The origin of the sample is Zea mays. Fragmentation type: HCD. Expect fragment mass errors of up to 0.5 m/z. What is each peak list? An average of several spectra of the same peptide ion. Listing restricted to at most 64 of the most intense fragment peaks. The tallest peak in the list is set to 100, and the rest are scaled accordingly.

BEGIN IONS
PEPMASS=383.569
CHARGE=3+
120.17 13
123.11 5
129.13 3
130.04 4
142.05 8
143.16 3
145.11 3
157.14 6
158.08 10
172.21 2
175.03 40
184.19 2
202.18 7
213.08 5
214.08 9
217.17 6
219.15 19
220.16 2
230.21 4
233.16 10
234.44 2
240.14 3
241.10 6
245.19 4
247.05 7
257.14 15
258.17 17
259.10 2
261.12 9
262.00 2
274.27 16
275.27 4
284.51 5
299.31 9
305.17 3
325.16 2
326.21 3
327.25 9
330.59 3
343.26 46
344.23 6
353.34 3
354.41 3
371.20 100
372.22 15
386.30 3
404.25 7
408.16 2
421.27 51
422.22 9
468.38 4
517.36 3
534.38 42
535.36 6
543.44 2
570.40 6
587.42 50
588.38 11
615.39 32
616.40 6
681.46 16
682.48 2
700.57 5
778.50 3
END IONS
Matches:
1. RTIPFLFVR - 0.99
Mods: none
Formula: C56H89N15O11
Matched intensity: 67%
Backbone bonds with an ion: 7 of 8
Ion assignments:
b3 371.20
y3 421.27
a3 343.26
y4 534.38
y1 175.03
b5 615.39
b2 258.17
y2 274.27
y5 681.46
y2-NH3 257.14
b3 M+1 372.22
imm F 120.17
y1-NH3 158.08
y3 M+1 422.22
b5-H2O²⁺ 299.31
y3-NH3 404.25
b5 M+1 616.40
y4 M+1 535.36
y1-H2O 157.14
b4 468.38
a2 230.21
y4-NH3 517.36
a1 129.13
b2-H2O 240.14
y6 778.50
b3-H2O 353.34
y5 M+1 682.48